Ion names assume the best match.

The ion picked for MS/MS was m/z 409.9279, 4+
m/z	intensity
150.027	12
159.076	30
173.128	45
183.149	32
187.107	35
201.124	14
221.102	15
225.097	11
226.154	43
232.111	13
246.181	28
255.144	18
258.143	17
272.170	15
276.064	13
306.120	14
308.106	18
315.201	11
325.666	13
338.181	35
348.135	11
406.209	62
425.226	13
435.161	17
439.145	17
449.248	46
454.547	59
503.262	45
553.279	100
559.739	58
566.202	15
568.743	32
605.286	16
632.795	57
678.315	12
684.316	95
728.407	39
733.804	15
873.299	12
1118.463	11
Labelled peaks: 226.154 is PK internal | 246.181 is y2 | 258.143 is KE internal | 276.064 is b2 | 308.106 is FC[+57.0215] internal | 406.209 is y3 | 439.145 is MFC[+57.0215] internal | 454.547 is y11^3+ | 553.279 is y4 | 559.739 is y9-H2O^2+ | 568.743 is y9^2+ | 632.795 is y10^2+ | 678.315 is PKEGEH internal | 684.316 is y5 | 1118.463 is y9-H2O
Interpretation: DC[+57.0215]PKEGEHMFC[+57.0215]VK
How sure: secure
Mods: carbamidomethylation on C2 and carbamidomethylation on C11
Error: -1.1 ppm
Intensity explained: 54%
Backbone bonds with an ion: 7 of 12
Protein match: Complement component C6 (CO6, C0H9G0)
Location: 891-903
Residues whose order the peaks leave open: D1-C2, E5-H8, V12-K13

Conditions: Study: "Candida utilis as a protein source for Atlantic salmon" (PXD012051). In terms of species, the sample is from Salmo salar. Recorded for this sample: material: blood plasma. Proteins were cut into peptides with trypsin. Data were collected on Q Exactive.